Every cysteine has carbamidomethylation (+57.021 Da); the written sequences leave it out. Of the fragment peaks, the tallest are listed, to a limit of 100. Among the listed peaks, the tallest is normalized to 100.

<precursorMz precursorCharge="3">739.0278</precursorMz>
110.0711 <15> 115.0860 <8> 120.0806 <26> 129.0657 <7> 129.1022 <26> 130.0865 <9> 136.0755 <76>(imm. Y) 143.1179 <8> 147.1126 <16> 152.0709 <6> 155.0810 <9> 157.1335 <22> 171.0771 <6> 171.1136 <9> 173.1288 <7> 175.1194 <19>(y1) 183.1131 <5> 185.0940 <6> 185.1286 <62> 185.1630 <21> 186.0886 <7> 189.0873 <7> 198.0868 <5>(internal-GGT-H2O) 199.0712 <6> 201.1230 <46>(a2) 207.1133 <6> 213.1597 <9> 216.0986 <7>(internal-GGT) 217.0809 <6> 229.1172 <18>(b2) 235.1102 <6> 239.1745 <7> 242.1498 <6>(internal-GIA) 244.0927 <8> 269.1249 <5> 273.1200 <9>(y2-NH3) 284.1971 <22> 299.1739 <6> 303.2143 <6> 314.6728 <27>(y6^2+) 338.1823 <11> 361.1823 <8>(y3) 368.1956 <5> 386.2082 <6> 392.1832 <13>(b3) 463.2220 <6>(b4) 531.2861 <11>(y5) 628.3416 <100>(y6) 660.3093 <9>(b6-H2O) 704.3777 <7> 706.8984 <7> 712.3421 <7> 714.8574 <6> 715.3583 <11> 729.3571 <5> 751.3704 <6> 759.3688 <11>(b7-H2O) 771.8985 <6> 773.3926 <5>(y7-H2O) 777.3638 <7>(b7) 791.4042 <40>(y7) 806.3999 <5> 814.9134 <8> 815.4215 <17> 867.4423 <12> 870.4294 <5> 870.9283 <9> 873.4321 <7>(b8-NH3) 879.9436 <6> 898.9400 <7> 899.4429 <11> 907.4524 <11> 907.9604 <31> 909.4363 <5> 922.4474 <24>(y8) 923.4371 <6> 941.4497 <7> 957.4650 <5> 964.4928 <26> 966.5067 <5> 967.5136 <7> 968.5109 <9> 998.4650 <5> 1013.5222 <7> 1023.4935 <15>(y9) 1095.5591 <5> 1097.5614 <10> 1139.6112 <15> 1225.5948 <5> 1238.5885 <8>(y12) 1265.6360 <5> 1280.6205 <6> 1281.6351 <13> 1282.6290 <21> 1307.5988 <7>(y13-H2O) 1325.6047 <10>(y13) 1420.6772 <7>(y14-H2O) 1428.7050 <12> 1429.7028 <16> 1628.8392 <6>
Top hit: DLYANTVLSGGTTMYPGIADR (confidence 0.50); DLYANTVLSGGTTMYPGLADR (confidence 0.50)

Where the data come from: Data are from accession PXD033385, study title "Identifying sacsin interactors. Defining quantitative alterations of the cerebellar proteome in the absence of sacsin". Organisms in this study: Homo sapiens and Mus musculus. Sample details: strain: C57BL/6; material: cerebellum; genotype: Sacs knockout; extract: whole tissue lysate (8 M urea); method: Orbitrap Exploris 480. The peptides come from proteins digested with trypsin. Ion dissociation was performed by HCD.